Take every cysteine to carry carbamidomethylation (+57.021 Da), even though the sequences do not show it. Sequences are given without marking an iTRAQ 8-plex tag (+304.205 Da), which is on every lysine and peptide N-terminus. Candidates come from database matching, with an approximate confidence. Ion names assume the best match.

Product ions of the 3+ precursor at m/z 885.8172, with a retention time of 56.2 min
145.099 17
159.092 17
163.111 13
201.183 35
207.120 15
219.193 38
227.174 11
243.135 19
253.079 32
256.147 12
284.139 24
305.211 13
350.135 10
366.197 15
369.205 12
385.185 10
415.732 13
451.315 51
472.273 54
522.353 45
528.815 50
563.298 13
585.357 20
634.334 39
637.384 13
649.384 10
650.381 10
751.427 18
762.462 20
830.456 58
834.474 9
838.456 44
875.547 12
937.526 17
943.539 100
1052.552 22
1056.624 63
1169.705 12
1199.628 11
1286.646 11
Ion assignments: int. LL at 227.174; int. LE at 243.135; cleaved tag at 305.211; int. SFD at 350.135; y1 at 451.315; y2 at 522.353; b2 at 563.298; b3 at 634.334; y3 at 637.384; y4 at 751.427; b5 at 830.456; y5 at 838.456; y6 at 937.526; b6 at 943.539; y7 at 1052.552; b7 at 1056.624; b8 at 1169.705; y8 at 1199.628; y9 at 1286.646
Top hit: EEAPVLLLEASFDVSNDAK
Match confidence: 0.99
Runners-up: none in contention
Modified residues: only the fixed ones; Molecular formula: C104[13C]14H191N27[15N]2O39; Monoisotopic mass: 2654.4264 Da; Matched intensity: 57%; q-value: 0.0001

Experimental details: Sample organism: Penaeus vannamei. Conditions of this sample: material: hepatopancreas; treatment: white spot syndrome virus infection; time: 12 h post infection. Protease used: trypsin. Instrument of acquisition: Q Exactive HF.